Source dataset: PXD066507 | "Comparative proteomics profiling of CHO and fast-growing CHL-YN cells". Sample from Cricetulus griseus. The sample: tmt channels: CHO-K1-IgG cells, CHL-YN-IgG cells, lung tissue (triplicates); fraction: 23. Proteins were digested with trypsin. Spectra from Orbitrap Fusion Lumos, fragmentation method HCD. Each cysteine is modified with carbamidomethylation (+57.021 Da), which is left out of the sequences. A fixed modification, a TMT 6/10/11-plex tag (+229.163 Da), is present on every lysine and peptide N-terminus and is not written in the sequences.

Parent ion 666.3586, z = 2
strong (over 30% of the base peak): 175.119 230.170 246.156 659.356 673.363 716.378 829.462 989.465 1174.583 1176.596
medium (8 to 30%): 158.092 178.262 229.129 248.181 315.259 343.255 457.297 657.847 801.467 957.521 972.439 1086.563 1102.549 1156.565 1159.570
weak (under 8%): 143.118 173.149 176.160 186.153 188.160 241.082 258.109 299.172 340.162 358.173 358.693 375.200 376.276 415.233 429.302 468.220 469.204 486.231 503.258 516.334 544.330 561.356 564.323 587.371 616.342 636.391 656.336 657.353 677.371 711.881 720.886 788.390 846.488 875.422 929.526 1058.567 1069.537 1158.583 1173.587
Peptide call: LNSDGLQEAR
P(correct): 99%
Other candidates: nothing close
Calculated mass: 1330.7044 Da | Cleavages seen: 9 of 9 | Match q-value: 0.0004 | Source protein: Phosphoglycerate mutase (Bpgm, G3IE24) | Precursor neutral mass: 1330.703 Da
Labelled peaks: 175.119 = y1 | 246.156 = y2 | 375.200 = y3 | 503.258 = y4 | 616.342 = y5 | 673.363 = y6 | 788.390 = y7 | 875.422 = y8 | 989.465 = y9 | 343.255 = b1 | 457.297 = b2 | 544.330 = b3 | 659.356 = b4 | 716.378 = b5 | 829.462 = b6 | 957.521 = b7 | 1086.563 = b8 | 158.092 = y1-17 | 229.129 = y2-17 | 358.173 = y3-17 | 486.231 = y4-17 | 656.336 = y6-17 | 972.439 = y9-17 | 1069.537 = b8-17 | 315.259 = a1 | 429.302 = a2 | 516.334 = a3 | 801.467 = a6 | 929.526 = a7 | 1058.567 = a8 | 657.353 = precursor-18^2 | 657.847 = precursor-17^2 | 258.109 = internal-QE | 299.172 = internal-GLQ | 230.170 = cleaved tag